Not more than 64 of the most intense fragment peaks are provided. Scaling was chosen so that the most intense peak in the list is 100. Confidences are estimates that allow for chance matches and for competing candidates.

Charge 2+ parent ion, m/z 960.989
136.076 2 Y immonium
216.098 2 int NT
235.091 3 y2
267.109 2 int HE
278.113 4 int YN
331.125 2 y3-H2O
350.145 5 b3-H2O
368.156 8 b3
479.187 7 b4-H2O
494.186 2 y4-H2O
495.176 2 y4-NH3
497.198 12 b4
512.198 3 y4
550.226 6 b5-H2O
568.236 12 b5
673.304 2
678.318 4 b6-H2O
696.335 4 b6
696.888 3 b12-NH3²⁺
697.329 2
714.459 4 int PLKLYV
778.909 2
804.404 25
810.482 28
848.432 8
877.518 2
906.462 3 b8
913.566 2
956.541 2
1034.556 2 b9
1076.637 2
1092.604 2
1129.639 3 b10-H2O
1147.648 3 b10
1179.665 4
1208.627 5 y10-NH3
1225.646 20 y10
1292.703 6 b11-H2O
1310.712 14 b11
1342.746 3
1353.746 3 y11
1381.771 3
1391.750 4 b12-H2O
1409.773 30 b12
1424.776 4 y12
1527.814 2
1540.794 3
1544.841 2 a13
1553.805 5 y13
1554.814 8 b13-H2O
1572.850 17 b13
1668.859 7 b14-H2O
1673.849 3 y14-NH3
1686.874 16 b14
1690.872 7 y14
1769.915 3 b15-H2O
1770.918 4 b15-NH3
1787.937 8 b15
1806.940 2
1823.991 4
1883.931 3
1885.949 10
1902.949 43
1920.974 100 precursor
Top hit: ETHEAKPLKLYVYNTD
Confidence: high, 99%
Next best: none close
Modified residues: none; Calculated mass: 1919.9629 Da; Bonds covered: 13 of 15; Protein: Golgi reassembly-stacking protein 2 (GORASP2, Q9H8Y8); Protein positions: 154-169; Neutral mass: 1919.963 Da; Order taken from the database: E1-T2, P7-L8

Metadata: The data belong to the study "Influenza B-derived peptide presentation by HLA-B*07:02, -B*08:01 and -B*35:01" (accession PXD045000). Species of origin: Homo sapiens. Conditions of this sample: strain: C1R.B*07:02; material: B-lymphoblastoid cells; genotype: transfected with HLA-B*07:02; treatment: uninfected; extract: HLA class I peptides immunopurified with W6/32 antibody; fraction: pool 6. Protease digestion: not performed. Instrument used: Q Exactive.